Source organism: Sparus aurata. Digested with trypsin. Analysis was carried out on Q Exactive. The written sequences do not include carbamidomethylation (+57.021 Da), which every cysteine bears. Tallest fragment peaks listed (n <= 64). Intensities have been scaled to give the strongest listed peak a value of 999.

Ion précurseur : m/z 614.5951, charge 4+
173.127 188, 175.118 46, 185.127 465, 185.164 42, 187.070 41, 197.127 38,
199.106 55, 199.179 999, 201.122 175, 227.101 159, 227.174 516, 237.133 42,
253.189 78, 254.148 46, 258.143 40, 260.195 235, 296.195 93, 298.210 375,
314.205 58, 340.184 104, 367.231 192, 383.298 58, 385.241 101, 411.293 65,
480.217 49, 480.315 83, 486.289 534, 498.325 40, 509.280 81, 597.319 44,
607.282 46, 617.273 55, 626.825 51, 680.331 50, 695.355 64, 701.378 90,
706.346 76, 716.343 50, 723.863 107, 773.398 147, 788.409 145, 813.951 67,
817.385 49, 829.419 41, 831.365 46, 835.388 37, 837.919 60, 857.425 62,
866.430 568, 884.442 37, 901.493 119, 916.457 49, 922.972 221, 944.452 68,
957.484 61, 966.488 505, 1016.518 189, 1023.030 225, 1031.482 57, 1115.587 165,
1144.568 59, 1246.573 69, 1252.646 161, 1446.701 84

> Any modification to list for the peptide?
No, none.

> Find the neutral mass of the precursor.
2454.351 Da [(m/z − 1.00728) × 4].

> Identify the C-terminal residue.
Lysine, K.

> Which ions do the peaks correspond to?
y2 +LK 260.20; y4 +PE 486.29; y6 +SQ 701.38; y7 +S 788.41; y8 +L 901.49; y9 +D 1016.52; y10 +V 1115.59; y11 +H 1252.65; y11^2+ 626.83; y12^2+ +H 695.36; y13^2+ +G 723.86; y14^2+ +V 773.40; y15^2+ +E 837.92; y16^2+ +G 866.43; y17^2+ +L 922.97; y18^2+ +S 966.49; y19^2+ +L 1023.03; b2 +LL 227.17; b3 +A 298.21; b4 +L 411.29; y5-NH3 597.32; y16-H2O^2+ 857.43; y18-H2O^2+ 957.48; a2 199.18; a4 383.30; int(LS-CO) 173.13; int(LA) 185.13; int(GE) 187.07; int(PE-CO) 199.11; int(LS) 201.12; int(PE) 227.10; int(HV) 237.13; int(SLG) 258.14; int(LLS-H2O) 296.20; int(LLS) 314.21; int(PEL) 340.18; int(ALLS) 385.24

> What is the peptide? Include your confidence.
LLALLSLGEVGHHVDLSSQPELK (99%)

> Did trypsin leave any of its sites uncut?
None were missed.